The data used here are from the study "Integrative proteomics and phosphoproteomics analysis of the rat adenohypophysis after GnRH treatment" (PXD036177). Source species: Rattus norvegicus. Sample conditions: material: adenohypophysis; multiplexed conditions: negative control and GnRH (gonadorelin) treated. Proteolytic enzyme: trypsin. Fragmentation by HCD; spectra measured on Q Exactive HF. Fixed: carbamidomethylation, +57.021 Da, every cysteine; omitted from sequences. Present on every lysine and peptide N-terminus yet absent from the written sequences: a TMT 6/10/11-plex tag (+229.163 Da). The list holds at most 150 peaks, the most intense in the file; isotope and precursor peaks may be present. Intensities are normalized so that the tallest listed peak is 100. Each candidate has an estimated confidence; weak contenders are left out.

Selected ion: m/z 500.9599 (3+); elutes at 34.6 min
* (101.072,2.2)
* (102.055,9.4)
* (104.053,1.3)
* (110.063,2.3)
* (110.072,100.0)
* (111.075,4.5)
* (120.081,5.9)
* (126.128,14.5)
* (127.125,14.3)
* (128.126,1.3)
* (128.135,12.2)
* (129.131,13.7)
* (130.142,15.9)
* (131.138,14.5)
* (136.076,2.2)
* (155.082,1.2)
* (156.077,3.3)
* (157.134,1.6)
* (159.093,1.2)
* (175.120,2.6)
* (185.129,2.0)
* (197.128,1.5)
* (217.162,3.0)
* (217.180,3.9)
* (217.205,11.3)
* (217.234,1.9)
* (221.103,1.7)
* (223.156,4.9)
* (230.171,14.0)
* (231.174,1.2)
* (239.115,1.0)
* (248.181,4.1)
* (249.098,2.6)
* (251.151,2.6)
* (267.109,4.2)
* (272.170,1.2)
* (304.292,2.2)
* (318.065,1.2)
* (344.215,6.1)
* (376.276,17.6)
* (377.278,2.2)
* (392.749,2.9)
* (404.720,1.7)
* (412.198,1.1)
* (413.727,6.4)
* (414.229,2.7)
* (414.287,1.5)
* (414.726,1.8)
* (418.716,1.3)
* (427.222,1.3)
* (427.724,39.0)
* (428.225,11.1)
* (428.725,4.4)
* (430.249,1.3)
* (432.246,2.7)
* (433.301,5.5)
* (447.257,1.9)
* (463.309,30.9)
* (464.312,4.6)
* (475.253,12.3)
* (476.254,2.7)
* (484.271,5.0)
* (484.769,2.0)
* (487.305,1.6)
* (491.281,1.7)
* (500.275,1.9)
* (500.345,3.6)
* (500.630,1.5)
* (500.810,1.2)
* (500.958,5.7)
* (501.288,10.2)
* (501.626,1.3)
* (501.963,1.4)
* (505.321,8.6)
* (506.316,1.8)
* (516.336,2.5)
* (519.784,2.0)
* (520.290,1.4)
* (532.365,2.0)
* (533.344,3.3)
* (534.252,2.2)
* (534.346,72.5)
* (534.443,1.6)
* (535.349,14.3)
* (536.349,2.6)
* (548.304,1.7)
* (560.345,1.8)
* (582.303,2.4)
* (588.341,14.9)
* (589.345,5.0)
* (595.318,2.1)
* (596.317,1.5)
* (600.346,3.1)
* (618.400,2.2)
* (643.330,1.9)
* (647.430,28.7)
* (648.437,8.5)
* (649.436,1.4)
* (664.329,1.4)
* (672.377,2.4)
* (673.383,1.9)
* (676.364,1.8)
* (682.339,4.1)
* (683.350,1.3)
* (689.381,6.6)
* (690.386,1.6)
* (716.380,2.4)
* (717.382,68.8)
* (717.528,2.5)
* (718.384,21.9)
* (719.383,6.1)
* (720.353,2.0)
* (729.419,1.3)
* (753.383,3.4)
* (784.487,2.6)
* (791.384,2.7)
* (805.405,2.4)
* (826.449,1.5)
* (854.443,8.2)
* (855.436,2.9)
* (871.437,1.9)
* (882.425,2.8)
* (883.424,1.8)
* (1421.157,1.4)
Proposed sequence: NMLEHLASK [0.99]
Mods: only the fixed ones; Formula: C60[13C]8H115N15[15N]2O18S; Theoretical neutral mass: 1499.8536 Da; Error: +2.9 ppm; Cleavages seen: 8 of 8; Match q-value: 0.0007; Precursor neutral mass: 1499.858 Da; Residues whose order the peaks leave open: none
Ion assignments:
imm(E): 102.06
imm(M): 104.05
imm(H): 110.07
imm(H) M+1: 111.08
reporter ion: 126.13
reporter ion: 127.13
reporter ion: 128.13
reporter ion: 128.14
reporter ion: 129.13
reporter ion: 130.14
reporter ion: 131.14
LA-CO internal: 157.13
LA internal: 185.13
y2-H2O++: 223.16
whole tag: 230.17
whole tag M+1: 231.17
EH-CO internal: 239.12
EH-H2O internal: 249.10
HL internal: 251.15
EH internal: 267.11
b1: 344.22
y1: 376.28
y1 M+1: 377.28
y5++: 392.75
b5-H2O++: 418.72
b5++: 427.72
b5++ M+1: 428.23
b5++ M+2: 428.73
a2: 447.26
y2: 463.31
y2 M+1: 464.31
b2: 475.25
b2 M+1: 476.25
b6++: 484.27
b6++ M+1: 484.77
precursor+++: 500.96
precursor+++ M+1: 501.29
precursor+++ M+2: 501.63
precursor+++ M+3: 501.96
y3-H2O: 516.34
b7++: 519.78
b7++ M+1: 520.29
y3: 534.35
y3 M+1: 535.35
y3 M+2: 536.35
a3: 560.35
b3: 588.34
b3 M+1: 589.35
y4: 647.43
y4 M+1: 648.44
y4 M+2: 649.44
b4: 717.38
b4 M+1: 718.38
b4 M+2: 719.38
y5: 784.49
a5: 826.45
b5: 854.44